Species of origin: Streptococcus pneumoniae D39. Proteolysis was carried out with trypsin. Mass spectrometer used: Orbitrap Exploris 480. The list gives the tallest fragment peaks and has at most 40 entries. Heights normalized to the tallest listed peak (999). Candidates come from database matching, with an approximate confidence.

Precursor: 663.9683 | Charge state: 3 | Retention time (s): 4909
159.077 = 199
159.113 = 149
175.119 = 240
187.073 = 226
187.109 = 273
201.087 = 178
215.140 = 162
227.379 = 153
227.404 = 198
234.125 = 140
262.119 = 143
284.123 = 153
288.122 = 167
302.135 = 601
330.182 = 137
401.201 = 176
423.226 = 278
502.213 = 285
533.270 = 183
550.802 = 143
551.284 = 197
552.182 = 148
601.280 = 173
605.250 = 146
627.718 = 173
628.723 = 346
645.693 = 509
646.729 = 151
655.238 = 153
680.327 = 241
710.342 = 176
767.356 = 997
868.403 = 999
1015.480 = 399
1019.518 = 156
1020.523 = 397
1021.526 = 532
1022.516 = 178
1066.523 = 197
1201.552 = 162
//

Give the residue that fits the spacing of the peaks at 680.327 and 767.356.
Delta = 87.029; match: serine (S) (residue mass 87.032).

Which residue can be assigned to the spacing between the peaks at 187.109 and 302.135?
The step is 115.026; aspartate (D) has residue mass 115.027 and matches it.

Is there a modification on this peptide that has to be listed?
No, none.

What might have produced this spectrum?
VSDVAESTGEFTSEQFEK, probability 99%

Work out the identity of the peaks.
int TG 159.077 | a_2 159.113 | int GE 187.073 | b_2 187.109 | int AE 201.087 | b_3-H2O 284.123 | int AES 288.122 | b_3 302.135 | b_4 401.201 | y_3 423.226 | y_4-H2O 533.270 | y_4 551.284 | b_6 601.280 | y_5 680.327 | y_6 767.356 | y_7 868.403 | y_8 1015.480 | y_10 1201.552

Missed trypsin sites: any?
Zero.